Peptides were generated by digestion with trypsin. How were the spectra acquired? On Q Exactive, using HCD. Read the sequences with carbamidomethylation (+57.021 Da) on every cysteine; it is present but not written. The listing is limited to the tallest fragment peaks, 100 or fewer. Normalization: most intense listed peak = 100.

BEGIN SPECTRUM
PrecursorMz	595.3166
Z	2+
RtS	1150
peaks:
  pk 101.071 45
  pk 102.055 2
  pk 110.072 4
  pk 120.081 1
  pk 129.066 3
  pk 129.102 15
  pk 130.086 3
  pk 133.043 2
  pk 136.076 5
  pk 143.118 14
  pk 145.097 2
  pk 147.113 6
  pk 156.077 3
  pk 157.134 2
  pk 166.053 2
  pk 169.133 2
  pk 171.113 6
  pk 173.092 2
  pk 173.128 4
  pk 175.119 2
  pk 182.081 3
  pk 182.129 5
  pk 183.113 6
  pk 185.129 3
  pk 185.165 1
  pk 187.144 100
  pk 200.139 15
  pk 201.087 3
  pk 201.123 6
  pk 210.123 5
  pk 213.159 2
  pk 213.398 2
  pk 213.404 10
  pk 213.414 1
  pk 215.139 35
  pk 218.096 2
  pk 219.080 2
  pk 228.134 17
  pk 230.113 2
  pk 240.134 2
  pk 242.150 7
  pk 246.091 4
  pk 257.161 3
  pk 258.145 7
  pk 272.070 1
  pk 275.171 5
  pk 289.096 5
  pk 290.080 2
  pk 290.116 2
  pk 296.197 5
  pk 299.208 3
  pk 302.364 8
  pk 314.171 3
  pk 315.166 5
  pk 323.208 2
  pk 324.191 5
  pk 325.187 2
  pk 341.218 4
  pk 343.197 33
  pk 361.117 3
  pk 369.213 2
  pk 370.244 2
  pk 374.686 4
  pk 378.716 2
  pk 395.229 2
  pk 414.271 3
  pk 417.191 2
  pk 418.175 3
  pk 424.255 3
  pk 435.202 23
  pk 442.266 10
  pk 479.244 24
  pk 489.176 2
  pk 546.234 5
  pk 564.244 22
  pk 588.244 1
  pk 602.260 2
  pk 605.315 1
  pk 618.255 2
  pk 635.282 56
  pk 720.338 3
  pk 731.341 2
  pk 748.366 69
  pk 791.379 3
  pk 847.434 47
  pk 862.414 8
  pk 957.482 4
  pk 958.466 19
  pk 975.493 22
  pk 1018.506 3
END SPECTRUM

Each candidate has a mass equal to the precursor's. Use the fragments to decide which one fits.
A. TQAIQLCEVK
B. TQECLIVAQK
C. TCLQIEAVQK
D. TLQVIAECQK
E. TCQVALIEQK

(D)
Number of matched b and y ions: 2 for A, 3 for B, 2 for C, 12 for D and 2 for E.

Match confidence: 0.99
Ion assignments: 147.113 (y1 +K); 275.171 (y2 +Q); 435.202 (y3 +C); 564.244 (y4 +E); 635.282 (y5 +A); 748.366 (y6 +I); 374.686 (y6^2); 847.434 (y7 +V); 975.493 (y8 +Q); 215.139 (b2 +TL); 343.197 (b3 +Q); 442.266 (b4 +V); 129.102 (y1-H2O); 130.086 (y1-NH3); 257.161 (y2-H2O); 258.145 (y2-NH3); 417.191 (y3-H2O); 418.175 (y3-NH3); 546.234 (y4-H2O); 618.255 (y5-NH3); 731.341 (y6-NH3); 957.482 (y8-H2O); 958.466 (y8-NH3); 479.244 (y8-H2O^2); 325.187 (b3-H2O); 424.255 (b4-H2O); 187.144 (a2); 414.271 (a4); 157.134 (internal IA-CO); 173.092 (internal AE-CO); 185.129 (internal IA); 185.165 (internal VI-CO); 200.139 (internal QV-CO); 201.087 (internal AE); 213.159 (internal VI); 228.134 (internal QV); 242.150 (internal LQ); 272.070 (internal EC-H2O); 289.096 (internal CQ); 290.080 (internal EC); 314.171 (internal IAE); 341.218 (internal LQV); 361.117 (internal AEC); 489.176 (internal AECQ); 101.071 (immonium Q); 102.055 (immonium E); 133.043 (immonium C(cam))